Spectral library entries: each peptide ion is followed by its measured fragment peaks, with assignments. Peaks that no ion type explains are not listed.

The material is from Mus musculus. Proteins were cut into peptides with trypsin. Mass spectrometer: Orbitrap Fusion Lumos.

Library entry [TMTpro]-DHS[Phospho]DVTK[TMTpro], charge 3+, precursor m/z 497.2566
110.071 21 Imm-H
279.153 10 b2++
305.214 18 whole tag
362.652 5 b3++
392.246 9 a1
420.241 32 b1
420.712 5 b5-H3PO4++
451.319 38 y1
486.774 4 y6-H3PO4++
529.304 23 a2
552.367 51 y2
557.298 6 b2
626.321 11 b3-H3PO4
651.436 8 y3
741.347 100 b4-H3PO4
835.483 4 y5-H3PO4
839.324 19 b4
Posterior probability: 99%

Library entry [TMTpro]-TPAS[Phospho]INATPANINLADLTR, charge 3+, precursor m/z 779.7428
141.102 4 PA-CO internal
158.092 2 y1-NH3
169.097 5 PA internal
175.118 6 y1
186.087 3 NA internal
200.139 2 IN-CO internal
228.134 2 IN internal
283.140 12 PAN internal
305.214 6 whole tag
389.250 16 y3
396.224 3 PANI internal
406.262 41 b1
546.356 2 a3
574.351 9 b3
575.314 8 y5
643.373 21 b4-H3PO4
688.398 6 y6
756.457 28 b5-H3PO4
802.441 24 y7
870.500 38 b6-H3PO4
915.525 8 y8
941.536 20 b7-H3PO4
1012.542 2 y9-NH3
1029.567 18 y9
1042.585 5 b8-H3PO4
1100.604 12 y10
1140.562 2 b8
1180.633 6 y11-NH3
1197.657 100 y11
1298.706 8 y12
1369.741 3 y13
Posterior probability: 99%